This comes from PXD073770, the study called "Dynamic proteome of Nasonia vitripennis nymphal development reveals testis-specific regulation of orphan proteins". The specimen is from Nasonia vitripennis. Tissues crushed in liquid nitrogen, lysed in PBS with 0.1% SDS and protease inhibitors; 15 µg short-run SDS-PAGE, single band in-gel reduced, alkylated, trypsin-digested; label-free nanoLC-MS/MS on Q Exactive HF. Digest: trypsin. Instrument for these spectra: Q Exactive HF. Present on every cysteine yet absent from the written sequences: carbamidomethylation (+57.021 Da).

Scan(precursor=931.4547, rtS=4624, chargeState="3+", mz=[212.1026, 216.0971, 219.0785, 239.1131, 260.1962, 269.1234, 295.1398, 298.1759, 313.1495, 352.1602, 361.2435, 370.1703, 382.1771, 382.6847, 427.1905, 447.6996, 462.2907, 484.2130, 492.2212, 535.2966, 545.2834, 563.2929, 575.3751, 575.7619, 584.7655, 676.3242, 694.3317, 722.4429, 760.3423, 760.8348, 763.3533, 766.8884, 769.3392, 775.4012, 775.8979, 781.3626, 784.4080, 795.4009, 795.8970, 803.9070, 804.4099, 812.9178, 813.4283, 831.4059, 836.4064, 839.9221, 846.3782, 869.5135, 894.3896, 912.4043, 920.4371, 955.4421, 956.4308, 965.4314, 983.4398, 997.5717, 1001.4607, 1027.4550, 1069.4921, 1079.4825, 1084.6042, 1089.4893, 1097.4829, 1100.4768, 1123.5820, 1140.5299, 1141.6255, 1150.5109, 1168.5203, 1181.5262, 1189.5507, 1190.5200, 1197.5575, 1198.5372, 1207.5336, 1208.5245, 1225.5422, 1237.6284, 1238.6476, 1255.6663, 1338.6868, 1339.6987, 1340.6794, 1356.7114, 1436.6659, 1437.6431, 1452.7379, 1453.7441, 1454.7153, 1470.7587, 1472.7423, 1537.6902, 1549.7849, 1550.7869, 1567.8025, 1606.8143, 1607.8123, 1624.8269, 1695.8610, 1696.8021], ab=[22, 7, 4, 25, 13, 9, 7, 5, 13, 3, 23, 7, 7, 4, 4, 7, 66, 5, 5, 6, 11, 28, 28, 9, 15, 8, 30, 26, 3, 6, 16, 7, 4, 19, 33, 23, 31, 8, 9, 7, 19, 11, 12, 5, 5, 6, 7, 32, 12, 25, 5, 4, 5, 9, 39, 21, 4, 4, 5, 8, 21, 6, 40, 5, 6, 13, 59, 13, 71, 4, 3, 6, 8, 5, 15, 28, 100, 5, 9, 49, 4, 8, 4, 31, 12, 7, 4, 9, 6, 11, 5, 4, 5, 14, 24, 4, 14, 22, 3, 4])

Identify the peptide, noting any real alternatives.
HTGPGIMSMANAGPNTNGSQFFITTIK
Assignment confidence: secure
Alternative assignments: none close

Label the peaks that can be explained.
ion	m/z
PN internal	212.1026
NT internal	216.0971
MS internal	219.0785
b2	239.1131
y2	260.1962
GPN internal	269.1234
PNT-H2O internal	295.1398
PNT internal	313.1495
y3	361.2435
GPNT internal	370.1703
b8-H2O++	382.1771
PNTN internal	427.1905
b9-H2O++	447.6996
y4	462.2907
PNTNG internal	484.2130
b10++	492.2212
a6	535.2966
b6-H2O	545.2834
b6	563.2929
y5	575.3751
b12-H2O++	575.7619
b12++	584.7655
b7-H2O	676.3242
b7	694.3317
y6	722.4429
b16-H2O++	760.3423
b16-NH3++	760.8348
b8-H2O	763.3533
b16++	769.3392
y14-H2O++	775.4012
y14-NH3++	775.8979
b8	781.3626
y14++	784.4080
y15-H2O++	803.9070
y15-NH3++	804.4099
y15++	812.9178
y16-NH3++	839.9221
y7	869.5135
b9-H2O	894.3896
b9	912.4043
a10	955.4421
b10-H2O	965.4314
b10	983.4398
y8	997.5717
a11	1069.4921
b11-H2O	1079.4825
y9	1084.6042
b11	1097.4829
b22-H2O++	1100.4768
a12	1140.5299
y10	1141.6255
b12-H2O	1150.5109
b12	1168.5203
b13-H2O	1207.5336
b13-NH3	1208.5245
b13	1225.5422
y11-NH3	1238.6476
y11	1255.6663
y12	1356.7114
y13-H2O	1452.7379
y13	1470.7587
b16	1537.6902
y14-H2O	1549.7849
y14-NH3	1550.7869
y14	1567.8025
y15-H2O	1606.8143
y15-NH3	1607.8123
y15	1624.8269
y16	1695.8610

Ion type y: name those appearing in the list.
y2, y3, y4, y5, y6, y7, y8, y9, y10, y11, y12, y13, y14, y15 and y16.